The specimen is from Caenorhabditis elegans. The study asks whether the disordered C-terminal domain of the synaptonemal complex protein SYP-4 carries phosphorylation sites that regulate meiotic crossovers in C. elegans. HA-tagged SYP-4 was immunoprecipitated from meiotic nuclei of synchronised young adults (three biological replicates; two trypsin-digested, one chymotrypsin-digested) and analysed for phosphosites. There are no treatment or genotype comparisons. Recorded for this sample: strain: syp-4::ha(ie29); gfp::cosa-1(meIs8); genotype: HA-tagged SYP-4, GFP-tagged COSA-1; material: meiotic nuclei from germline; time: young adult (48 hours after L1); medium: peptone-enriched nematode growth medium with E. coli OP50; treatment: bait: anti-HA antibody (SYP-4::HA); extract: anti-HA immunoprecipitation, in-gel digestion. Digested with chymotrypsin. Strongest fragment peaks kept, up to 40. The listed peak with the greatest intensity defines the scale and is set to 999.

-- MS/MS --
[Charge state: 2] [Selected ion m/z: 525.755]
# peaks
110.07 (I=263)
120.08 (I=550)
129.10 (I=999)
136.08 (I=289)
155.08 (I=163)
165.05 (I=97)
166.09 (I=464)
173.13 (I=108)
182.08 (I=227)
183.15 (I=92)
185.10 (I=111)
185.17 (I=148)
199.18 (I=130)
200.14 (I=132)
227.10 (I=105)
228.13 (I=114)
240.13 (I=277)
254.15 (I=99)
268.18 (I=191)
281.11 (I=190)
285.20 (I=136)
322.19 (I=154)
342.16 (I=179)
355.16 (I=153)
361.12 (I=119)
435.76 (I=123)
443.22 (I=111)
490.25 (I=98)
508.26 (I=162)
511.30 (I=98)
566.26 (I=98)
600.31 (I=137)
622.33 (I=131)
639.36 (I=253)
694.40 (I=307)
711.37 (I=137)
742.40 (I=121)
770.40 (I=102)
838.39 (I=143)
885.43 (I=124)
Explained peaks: 166.09 y1 +F, 281.11 y2 +D, 285.20 b2 +KR, 511.30 b4 +PE, 639.36 b5 +Q, 770.40 b6 +M, 885.43 b7 +D, 443.22 b7^2, 268.18 b2-NH3, 622.33 b5-NH3, 742.40 a6, 355.16 internal-PEQ, 120.08 Imm-F
Sequences that fit: {"KRPEQMDF": 0.99}
PTMs: none
Calculated mass: 1049.4964 Da
Share of listed intensity explained: 34%
Cleavages seen: 5 of 7
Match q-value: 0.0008
Protein's organism: Caenorhabditis elegans
Neutral mass: 1049.495 Da
Termini: one end was not made by the enzyme